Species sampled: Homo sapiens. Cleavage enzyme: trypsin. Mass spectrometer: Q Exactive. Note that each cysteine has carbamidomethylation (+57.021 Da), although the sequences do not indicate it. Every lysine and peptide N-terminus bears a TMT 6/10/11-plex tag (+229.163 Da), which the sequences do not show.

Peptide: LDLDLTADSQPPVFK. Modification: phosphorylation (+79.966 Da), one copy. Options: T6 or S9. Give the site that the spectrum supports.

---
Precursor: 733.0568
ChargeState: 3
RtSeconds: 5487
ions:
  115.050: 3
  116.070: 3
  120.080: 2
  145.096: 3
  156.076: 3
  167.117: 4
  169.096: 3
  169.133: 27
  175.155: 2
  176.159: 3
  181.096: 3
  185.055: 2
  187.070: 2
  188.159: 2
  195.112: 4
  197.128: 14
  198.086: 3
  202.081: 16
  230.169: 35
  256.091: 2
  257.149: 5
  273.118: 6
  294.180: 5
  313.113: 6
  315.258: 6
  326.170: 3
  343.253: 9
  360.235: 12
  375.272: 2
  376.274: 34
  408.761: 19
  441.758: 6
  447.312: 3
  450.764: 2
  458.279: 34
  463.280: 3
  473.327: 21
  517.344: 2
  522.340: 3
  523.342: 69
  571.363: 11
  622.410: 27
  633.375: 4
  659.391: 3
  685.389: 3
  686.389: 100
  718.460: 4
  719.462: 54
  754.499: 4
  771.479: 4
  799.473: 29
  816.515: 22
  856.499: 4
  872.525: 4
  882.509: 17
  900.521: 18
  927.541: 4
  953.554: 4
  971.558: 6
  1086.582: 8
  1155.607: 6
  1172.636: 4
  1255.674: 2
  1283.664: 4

Assigned site S9: LDLDLTADS(+79.97)QPPVFK. A modification at S9 accounts for b6 at 900.521, b7 at 971.558 and b8 at 1086.582, whereas one at T6 does not.

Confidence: confident
Ions assigned:
- 120.08: immonium F
- 167.12: internal-PP-CO
- 169.13: internal-PV-CO
- 187.07: internal-AD
- 195.11: internal-PP
- 197.13: internal-PV
- 230.17: tag ion
- 294.18: internal-PPV
- 315.26: a1
- 343.25: b1
- 360.24: y4++
- 376.27: y1
- 408.76: y5++
- 458.28: b2
- 523.34: y2
- 571.36: b3
- 622.41: y3
- 686.39: b4
- 719.46: y4
- 771.48: a5
- 799.47: b5
- 816.52: y5
- 872.53: a6
- 882.51: b6-H2O
- 900.52: b6
- 927.54: y6-NH3
- 953.55: b7-H2O
- 971.56: b7
- 1086.58: b8
- 1155.61: b9-H3PO4
- 1283.66: b10-H3PO4